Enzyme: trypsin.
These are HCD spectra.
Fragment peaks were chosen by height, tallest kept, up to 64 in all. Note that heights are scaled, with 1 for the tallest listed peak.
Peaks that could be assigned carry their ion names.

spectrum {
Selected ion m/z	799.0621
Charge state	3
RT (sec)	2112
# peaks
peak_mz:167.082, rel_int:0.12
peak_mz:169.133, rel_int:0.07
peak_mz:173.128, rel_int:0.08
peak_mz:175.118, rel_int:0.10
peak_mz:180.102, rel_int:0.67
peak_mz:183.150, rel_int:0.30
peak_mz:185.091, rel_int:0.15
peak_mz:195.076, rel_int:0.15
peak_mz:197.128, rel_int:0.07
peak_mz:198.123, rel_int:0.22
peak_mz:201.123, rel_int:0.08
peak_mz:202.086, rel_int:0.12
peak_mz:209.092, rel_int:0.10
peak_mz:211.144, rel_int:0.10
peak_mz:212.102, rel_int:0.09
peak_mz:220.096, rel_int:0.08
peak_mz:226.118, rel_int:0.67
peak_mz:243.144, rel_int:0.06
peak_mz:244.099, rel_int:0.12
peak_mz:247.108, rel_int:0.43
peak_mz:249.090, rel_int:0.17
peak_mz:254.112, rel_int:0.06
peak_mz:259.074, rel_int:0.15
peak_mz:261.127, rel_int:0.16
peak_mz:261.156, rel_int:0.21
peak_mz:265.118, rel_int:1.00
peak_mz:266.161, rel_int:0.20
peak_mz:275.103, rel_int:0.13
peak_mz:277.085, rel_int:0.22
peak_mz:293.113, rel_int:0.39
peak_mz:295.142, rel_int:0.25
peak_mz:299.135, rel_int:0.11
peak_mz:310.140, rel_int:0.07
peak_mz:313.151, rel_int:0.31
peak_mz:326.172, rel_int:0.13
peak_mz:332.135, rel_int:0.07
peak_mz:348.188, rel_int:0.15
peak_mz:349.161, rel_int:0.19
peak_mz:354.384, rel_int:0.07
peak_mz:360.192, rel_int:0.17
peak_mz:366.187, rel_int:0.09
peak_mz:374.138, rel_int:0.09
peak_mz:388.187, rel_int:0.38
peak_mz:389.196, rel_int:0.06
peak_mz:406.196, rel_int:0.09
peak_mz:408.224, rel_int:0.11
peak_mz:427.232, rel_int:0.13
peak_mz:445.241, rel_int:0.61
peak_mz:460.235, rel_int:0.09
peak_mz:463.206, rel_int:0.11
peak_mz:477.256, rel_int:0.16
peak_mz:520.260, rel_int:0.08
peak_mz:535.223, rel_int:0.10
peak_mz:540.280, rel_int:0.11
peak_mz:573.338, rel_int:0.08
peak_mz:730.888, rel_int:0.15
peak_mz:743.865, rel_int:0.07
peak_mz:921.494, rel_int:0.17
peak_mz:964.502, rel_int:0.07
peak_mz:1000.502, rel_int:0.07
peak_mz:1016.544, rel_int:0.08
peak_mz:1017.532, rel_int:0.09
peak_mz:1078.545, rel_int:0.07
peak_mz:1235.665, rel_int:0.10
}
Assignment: no peptide assigned